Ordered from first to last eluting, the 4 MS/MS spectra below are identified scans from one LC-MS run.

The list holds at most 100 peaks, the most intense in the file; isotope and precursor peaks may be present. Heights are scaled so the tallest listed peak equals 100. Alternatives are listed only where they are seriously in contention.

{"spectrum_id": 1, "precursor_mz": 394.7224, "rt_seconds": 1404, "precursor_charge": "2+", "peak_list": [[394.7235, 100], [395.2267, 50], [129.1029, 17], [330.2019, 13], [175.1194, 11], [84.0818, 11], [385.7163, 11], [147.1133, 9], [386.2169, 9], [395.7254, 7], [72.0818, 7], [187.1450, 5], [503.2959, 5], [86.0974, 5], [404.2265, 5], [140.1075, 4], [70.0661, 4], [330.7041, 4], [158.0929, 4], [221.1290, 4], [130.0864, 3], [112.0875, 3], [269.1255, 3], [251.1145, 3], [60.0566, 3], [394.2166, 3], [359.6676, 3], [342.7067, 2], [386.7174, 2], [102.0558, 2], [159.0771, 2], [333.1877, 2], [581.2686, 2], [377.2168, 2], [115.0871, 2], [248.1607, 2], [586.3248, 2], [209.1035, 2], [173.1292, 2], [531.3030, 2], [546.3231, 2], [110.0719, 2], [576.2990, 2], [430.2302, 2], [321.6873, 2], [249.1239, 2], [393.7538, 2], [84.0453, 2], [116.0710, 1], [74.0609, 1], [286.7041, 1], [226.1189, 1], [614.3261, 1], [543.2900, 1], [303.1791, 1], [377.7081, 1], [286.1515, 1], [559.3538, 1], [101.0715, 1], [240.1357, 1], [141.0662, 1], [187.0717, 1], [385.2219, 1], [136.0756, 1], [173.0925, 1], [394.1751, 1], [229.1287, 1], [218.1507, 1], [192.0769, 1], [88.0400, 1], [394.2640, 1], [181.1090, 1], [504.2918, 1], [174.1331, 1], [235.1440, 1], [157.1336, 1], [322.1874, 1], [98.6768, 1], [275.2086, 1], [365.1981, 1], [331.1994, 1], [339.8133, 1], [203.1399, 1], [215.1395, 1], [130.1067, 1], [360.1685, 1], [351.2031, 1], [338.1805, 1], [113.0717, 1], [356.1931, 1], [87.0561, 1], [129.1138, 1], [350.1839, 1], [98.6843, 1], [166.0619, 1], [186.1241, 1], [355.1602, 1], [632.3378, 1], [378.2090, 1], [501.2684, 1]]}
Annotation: 394.7235 precursor^2+, 395.2267 precursor^2+ 13C, 330.2019 y_6^2+, 175.1194 y_1, 385.7163 precursor-18^2+, 386.2169 y_4-18, 395.7254 precursor^2+ 13C2, 72.0818 imm V, 503.2959 y_5, 404.2265 y_4, 330.7041 y_6^2+ 13C, 158.0929 y_1-17, 112.0875 imm R-17, 269.1255 b_2-17, 102.0558 a_1, 333.1877 y_3, 321.6873 y_6-17^2+, 84.0453 imm E-18, 614.3261 b_6, 543.2900 b_5, 286.1515 b_2, 385.2219 b_3, 229.1287 y_2-17, 322.1874 y_6-17^2+ 13C, 129.1138 imm R
Possible peptides:
  ERVASAR	0.99

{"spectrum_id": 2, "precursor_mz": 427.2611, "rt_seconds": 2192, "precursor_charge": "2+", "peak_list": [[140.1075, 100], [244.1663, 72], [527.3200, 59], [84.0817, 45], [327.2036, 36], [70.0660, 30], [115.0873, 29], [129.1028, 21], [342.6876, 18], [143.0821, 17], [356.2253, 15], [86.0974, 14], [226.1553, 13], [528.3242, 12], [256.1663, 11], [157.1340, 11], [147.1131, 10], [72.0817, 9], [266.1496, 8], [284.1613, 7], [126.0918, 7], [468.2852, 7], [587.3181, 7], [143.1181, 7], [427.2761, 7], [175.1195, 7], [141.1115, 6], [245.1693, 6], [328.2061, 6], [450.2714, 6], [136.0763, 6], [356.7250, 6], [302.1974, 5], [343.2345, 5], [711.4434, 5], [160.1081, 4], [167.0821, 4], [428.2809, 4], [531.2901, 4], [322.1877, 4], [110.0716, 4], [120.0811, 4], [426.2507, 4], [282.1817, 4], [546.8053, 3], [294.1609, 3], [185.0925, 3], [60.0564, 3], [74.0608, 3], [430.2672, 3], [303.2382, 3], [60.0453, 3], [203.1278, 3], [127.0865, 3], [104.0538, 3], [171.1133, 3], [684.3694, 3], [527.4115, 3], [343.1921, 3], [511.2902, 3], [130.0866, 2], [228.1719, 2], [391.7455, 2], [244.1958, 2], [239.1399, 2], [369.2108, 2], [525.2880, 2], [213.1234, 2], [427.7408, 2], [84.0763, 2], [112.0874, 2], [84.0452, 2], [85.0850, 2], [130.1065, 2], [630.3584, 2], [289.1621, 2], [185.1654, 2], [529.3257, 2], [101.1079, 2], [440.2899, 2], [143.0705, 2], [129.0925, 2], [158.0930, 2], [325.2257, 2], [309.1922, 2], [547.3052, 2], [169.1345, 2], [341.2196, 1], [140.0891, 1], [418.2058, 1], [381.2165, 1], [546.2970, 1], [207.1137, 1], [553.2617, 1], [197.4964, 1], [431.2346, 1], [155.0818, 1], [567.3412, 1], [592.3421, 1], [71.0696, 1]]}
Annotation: 244.1663 y_2, 84.0817 imm K-17, 70.0660 imm P, 129.1028 y_1-18, 226.1553 y_2-18, 147.1131 y_1, 72.0817 imm V, 245.1693 y_2 13C, 74.0608 imm T, 60.0453 imm S, 511.2902 y_5-18, 130.0866 y_1-17, 228.1719 b_2, 213.1234 y_4-17^2+, 85.0850 imm K-17 13C, 130.1065 y_1-18 13C, 101.1079 a_1, 325.2257 b_3, 341.2196 y_3, 592.3421 b_6-18, 71.0696 imm P 13C
Possible peptides:
  KVPSTPPK	0.95

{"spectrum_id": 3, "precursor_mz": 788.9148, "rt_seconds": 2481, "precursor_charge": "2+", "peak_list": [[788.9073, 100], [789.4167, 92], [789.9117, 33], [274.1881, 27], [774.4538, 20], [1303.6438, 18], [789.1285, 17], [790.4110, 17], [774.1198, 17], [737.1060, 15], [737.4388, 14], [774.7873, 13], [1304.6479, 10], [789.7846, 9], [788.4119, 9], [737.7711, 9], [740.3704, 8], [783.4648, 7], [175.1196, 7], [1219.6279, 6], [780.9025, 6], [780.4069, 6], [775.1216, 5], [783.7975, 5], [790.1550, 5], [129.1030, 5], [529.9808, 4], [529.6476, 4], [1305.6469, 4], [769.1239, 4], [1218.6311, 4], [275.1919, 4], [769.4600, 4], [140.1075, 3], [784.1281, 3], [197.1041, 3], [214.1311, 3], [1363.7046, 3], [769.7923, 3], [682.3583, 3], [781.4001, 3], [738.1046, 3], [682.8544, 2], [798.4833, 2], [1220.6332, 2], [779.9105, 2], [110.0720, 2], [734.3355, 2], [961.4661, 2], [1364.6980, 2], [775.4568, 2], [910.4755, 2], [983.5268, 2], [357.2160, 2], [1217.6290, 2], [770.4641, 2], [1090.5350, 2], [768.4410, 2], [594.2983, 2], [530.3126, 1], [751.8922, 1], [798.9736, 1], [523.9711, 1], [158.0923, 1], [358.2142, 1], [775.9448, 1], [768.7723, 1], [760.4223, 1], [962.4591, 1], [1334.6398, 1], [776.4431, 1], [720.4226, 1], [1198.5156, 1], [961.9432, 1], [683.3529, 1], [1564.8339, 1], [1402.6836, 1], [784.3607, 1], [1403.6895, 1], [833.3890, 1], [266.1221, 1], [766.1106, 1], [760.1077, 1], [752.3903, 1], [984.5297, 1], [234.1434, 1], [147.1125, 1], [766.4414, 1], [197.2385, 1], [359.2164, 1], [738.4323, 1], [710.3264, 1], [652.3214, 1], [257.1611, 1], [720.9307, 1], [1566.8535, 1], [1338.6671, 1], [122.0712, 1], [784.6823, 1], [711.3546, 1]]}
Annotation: 788.9073 precursor^2+, 274.1881 y_2, 1303.6438 b_15, 1304.6479 b_15 13C, 175.1196 y_1, 780.9025 precursor-17^2+ 13C, 780.4069 precursor-17^2+, 1305.6469 b_15 13C2, 275.1919 y_2 13C, 197.1041 b_2-17, 214.1311 b_2, 1363.7046 y_15, 682.3583 y_15^2+, 781.4001 precursor-17^2+ 13C2, 682.8544 y_15^2+ 13C, 779.9105 precursor-18^2+, 1364.6980 y_15 13C, 983.5268 y_11, 594.2983 b_6, 751.8922 y_16-17^2+, 158.0923 y_1-17, 683.3529 y_15^2+ 13C2, 1402.6836 b_16, 1403.6895 b_16 13C, 752.3903 y_16-17^2+ 13C, 984.5297 y_11 13C, 652.3214 b_15^2+, 257.1611 y_2-17
Possible peptides:
  GRPGPEGAGPAAGLDVR	0.99

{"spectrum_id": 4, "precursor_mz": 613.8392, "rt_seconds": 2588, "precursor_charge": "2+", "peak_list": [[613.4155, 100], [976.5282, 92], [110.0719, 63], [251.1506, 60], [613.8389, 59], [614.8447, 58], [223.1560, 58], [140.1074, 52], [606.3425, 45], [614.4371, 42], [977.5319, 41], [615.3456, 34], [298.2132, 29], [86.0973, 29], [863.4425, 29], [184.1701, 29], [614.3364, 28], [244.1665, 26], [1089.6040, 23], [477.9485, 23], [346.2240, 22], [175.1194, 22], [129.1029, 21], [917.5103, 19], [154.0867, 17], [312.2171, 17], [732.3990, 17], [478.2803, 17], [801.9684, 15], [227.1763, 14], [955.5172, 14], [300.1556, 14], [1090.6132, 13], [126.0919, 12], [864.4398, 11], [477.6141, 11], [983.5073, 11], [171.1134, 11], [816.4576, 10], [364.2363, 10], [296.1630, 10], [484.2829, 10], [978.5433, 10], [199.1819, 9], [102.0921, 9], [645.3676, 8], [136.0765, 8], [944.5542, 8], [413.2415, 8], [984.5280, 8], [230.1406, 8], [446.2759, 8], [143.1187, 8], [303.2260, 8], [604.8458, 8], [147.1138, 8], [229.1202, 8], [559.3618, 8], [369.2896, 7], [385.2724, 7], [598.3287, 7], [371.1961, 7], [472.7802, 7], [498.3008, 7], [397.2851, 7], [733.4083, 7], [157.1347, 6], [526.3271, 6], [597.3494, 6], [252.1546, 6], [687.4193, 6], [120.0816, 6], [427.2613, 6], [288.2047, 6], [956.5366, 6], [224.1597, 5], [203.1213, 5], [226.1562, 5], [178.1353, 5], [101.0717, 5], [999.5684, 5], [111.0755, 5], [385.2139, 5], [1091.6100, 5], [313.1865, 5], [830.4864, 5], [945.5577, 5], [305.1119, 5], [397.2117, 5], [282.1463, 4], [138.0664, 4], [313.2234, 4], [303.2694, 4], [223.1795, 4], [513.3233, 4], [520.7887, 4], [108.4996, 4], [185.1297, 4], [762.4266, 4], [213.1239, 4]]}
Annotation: 976.5282 y_8, 110.0719 imm H, 251.1506 b_2, 613.8389 precursor^2+, 223.1560 a_2, 977.5319 y_8 13C, 86.0973 imm L/I, 863.4425 y_7, 614.3364 precursor^2+ 13C, 1089.6040 y_9, 346.2240 b_3-18, 175.1194 y_1, 732.3990 y_6, 1090.6132 y_9 13C, 864.4398 y_7 13C, 364.2363 b_3, 978.5433 y_8 13C2, 645.3676 y_5, 733.4083 y_6 13C, 252.1546 b_2 13C, 288.2047 y_2, 224.1597 a_2 13C, 101.0717 imm Q, 111.0755 imm H 13C, 1091.6100 y_9 13C2
Possible peptides:
  HLLMSQQTLR	0.99

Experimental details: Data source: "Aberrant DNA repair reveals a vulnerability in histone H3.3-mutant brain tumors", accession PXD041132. The sample was taken from Homo sapiens. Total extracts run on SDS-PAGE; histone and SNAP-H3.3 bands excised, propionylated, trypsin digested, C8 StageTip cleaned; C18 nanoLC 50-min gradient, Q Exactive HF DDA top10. Sample conditions: strain: U2OS; material: cells (histone gel bands from total extract). The digesting enzyme was trypsin. Measured on Q Exactive HF (HCD).